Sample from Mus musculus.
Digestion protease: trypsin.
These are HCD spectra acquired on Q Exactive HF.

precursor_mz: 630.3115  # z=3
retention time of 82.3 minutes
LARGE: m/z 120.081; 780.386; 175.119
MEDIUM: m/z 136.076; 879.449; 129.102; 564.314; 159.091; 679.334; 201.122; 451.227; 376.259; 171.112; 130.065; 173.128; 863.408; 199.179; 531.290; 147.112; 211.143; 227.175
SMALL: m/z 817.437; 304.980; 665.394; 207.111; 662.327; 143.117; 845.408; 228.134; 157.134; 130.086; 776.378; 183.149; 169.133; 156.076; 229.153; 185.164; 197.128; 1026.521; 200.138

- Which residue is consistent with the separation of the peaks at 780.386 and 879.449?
  A difference of 99.063 is observed; it matches valine (V), residue mass 99.068.

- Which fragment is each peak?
    175.119 y1 +R
  451.227 y3 +FE
  564.314 y4 +I
  679.334 y5 +D
  780.386 y6 +T
  879.449 y7 +V
  1026.521 y8 +F
  845.408 y14^2+
  200.138 b2 +KA
  531.290 b5 +MSI
  662.327 b6 +M
  776.378 b7 +N
  863.408 b8 +S
  173.128 internal-SI-CO
  201.122 internal-SI
  120.081 imm(F)

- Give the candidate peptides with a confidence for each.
  #1 KAMSIMNSFVTDIFER (99%)